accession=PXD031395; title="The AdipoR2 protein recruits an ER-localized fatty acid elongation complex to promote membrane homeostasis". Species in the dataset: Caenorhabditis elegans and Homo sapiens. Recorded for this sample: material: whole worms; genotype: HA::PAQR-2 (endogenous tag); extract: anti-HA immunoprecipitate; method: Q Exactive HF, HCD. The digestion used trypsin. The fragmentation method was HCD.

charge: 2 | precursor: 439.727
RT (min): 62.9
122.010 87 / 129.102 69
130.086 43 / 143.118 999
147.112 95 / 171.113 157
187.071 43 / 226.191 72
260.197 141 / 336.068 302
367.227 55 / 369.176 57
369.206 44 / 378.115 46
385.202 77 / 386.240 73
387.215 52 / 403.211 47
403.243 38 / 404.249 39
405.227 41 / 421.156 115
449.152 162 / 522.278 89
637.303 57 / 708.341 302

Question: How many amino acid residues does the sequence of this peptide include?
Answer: Peptide length = 8 residues.

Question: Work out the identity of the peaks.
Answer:
mz,ion
143.118,a2
708.341,y6
336.068,internal-ADC[+45.9877]
449.152,internal-LADC[+45.9877]
171.113,b2
260.197,y2
147.112,y1
522.278,y4
129.102,y1-18
637.303,y5
378.115,internal-DC[+45.9877]L
130.086,y1-17
187.071,internal-AD

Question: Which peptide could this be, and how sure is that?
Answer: GLADC[+45.9877]LIK
P(correct): 99%

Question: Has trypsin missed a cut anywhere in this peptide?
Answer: No missed cleavages.

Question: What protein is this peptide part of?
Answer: ADP/ATP translocase (Q17407, Caenorhabditis elegans), residues 159 to 166 (shared; other genes: 1).

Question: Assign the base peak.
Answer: The ion at m/z 143.118 is a2, corresponding to the first 2 residues (GL), charge 1+, minus CO.